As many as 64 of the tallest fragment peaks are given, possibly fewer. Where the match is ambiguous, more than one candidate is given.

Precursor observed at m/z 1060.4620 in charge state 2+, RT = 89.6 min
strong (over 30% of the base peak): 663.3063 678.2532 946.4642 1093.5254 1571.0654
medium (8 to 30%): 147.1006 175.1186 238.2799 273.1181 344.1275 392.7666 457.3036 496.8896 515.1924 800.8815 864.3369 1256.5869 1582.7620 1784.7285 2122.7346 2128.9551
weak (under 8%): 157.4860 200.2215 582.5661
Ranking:
1) C(pyrocam)VTGNYWYFPSVPEFDR (confidence 0.70)
Neutral mass: 2118.909 Da
Labelled peaks:
- y1, 175.12
- y2-NH3, 273.12
- b3, 344.13
- b5, 515.19
- y5, 663.31
- b6, 678.25
- b7, 864.34
- y8, 946.46
- y9, 1093.53
- y10, 1256.59

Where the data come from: The sample under study is from Schistosoma mansoni. Conditions of this sample: material: esophageal fragment; time: adult, 45 days after mouse infection. Proteins were subjected to digestion with trypsin.